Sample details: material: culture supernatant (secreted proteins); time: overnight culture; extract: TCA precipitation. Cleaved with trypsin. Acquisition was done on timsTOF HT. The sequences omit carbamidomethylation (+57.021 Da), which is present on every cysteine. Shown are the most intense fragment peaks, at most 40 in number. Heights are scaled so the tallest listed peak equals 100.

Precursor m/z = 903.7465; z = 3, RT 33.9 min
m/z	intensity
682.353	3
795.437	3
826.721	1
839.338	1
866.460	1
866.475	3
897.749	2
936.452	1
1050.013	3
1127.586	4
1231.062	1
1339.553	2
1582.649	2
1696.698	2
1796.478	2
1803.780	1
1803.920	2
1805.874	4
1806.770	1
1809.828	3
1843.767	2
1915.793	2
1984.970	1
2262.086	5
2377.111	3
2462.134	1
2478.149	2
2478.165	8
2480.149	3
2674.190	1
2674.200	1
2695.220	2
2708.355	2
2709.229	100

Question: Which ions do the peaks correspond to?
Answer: 682.353 = y5, 795.437 = y6, 826.721 = y20+++, 866.475 = y7, 897.749 = precursor-H2O+++, 936.452 = y15++, 1050.013 = y17++, 1127.586 = y9, 1231.062 = y20-NH3++, 1339.553 = b11, 1582.649 = b13, 1696.698 = b14, 1843.767 = b15, 1984.970 = y16, 2262.086 = y18, 2377.111 = y19, 2478.149 = y20, 2709.229 = precursor

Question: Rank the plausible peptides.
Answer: CATDYNISREEQDNFAIESYKR (99%)